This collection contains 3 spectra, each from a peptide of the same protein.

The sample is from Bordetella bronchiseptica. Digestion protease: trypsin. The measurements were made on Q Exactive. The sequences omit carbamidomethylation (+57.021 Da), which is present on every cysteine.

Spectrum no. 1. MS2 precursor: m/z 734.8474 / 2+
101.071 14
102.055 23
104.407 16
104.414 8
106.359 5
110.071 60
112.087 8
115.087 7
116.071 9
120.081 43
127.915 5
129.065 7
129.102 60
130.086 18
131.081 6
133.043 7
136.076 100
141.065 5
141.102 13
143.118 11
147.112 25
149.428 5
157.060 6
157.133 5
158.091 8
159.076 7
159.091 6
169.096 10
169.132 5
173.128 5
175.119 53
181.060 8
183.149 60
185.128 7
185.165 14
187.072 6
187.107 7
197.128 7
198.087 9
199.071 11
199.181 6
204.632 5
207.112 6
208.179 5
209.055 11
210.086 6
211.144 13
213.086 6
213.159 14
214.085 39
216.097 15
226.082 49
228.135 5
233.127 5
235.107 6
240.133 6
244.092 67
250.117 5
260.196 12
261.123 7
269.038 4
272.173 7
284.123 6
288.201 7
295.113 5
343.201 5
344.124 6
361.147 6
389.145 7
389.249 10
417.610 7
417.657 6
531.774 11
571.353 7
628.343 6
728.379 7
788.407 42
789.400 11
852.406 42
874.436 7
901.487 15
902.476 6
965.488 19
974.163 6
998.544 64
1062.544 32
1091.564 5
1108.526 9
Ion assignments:
a1	102.055
imm. R-NH3	112.087
imm. C(cam)	133.043
imm. Y	136.076
y1-NH3	158.091
y1	175.119
a2	216.097
b2-H2O	226.082
b2	244.092
y2	288.201
b3-H2O	389.145
y3	389.249
y9(2+)	531.774
y5-CH4SO	571.353
y7-CH4SO	788.407
y7	852.406
y8-CH4SO	901.487
y8	965.488
y9-CH4SO	998.544
y9	1062.544
Top hit: ENYPIGCM[Oxidation]VTLR
Match confidence: 0.99

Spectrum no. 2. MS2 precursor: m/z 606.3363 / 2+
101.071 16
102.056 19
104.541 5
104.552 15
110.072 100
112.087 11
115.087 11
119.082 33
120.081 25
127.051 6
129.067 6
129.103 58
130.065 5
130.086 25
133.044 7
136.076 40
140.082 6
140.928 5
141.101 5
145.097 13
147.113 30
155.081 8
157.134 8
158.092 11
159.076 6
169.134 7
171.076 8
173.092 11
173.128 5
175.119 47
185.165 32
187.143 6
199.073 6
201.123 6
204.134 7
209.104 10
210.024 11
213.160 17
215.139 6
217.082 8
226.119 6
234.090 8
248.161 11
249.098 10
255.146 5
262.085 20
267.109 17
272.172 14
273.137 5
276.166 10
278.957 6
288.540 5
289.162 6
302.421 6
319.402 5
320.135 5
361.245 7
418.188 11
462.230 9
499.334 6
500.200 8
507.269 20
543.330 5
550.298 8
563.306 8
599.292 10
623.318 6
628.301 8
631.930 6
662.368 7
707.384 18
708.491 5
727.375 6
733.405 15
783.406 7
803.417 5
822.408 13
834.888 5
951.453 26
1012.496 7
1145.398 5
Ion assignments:
imm. E	102.056
imm. H	110.072
y1-H2O	129.103
y1-NH3	130.086
y1	147.113
a2	185.165
b2	213.160
y2	248.161
y3	361.245
b5	550.298
y5	563.306
y6	662.368
y7	733.405
Top hit: VIEHAVSDLTK
Match confidence: 0.99
Likely interfering peptide: TCEDTVFANR/2 at m/z 606.77, with y1 175.119, b2 262.085, y2 289.162, y4 507.269, y6 707.384, y7 822.408, y8 951.453

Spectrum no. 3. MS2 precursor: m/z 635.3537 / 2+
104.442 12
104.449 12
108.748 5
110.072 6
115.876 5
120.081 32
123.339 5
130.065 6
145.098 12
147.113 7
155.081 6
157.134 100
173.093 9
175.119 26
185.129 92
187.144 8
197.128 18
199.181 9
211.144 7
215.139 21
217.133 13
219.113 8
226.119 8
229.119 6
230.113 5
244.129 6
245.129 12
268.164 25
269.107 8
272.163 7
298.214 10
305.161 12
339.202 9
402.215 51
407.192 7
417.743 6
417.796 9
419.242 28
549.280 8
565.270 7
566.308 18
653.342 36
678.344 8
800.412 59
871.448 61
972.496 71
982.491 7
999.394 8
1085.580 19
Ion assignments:
imm. F	120.081
internal-TA-CO	145.098
internal-TA-H2O	155.081
a2	157.134
internal-TA	173.093
y1	175.119
b2	185.129
internal-LT-CO	187.144
internal-LT-H2O	197.128
internal-LT	215.139
internal-FP-CO	217.133
internal-AF	219.113
internal-FP	245.129
b3	298.214
y2-NH3	305.161
y3-NH3	402.215
internal-TAFS	407.192
y3	419.242
y4-NH3	549.280
y4	566.308
y5	653.342
y6	800.412
y7	871.448
y8	972.496
y9	1085.580
Top hit: ALLTAFSFPFR
Match confidence: 0.99

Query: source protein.
Large ribosomal subunit protein uL5 (rplE, Q7WRB1).

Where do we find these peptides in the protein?
VIEHAVSDLTK (49-59), ENYPIGCMVTLR (81-92), ALLTAFSFPFR (168-178).

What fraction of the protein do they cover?
34 of 179 amino acid residues (19%).